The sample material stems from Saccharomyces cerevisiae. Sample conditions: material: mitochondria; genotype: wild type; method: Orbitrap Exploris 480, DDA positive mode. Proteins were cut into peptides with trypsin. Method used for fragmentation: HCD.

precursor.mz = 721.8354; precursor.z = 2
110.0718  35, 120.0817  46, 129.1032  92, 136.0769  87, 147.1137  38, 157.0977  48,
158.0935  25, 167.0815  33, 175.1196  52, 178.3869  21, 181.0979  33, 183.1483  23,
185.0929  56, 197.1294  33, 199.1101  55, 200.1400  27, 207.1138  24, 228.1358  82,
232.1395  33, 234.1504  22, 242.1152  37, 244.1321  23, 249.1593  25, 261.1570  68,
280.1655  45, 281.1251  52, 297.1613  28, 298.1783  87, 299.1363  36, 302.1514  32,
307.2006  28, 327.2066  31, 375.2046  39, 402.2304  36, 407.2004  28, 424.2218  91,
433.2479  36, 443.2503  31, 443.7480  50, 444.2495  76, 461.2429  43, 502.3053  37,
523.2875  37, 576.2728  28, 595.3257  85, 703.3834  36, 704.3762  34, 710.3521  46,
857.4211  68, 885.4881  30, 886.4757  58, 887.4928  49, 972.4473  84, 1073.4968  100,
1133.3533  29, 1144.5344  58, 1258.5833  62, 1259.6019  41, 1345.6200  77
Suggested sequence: PSNATDFDSVYAR
Estimated probability: 0.99
Other contenders: -
Modified residues: none
Elemental formula: C62H91N17O23
Calculated monoisotopic mass: 1441.6474 Da
Precursor mass error: +6.1 ppm
Share of listed intensity explained: 37%
Bond coverage: 9 of 12
Protein match: MICOS complex subunit MIC60 (MIC60, P36112)
Precursor neutral mass: 1441.656 Da
Order not fixed by the main ion series: S9-A12
Matched peaks:
F immonium: 120.0817
Y immonium: 136.0769
a2+: 157.0977
y1-NH3+: 158.0935
b2-H2O+: 167.0815
y1+: 175.1196
b2+: 185.0929
b3-H2O+: 281.1251
b3+: 299.1363
y5+: 595.3257
y6+: 710.3521
y7+: 857.4211
y8+: 972.4473
y9+: 1073.4968
y10+: 1144.5344
y11+: 1258.5833
y12+: 1345.6200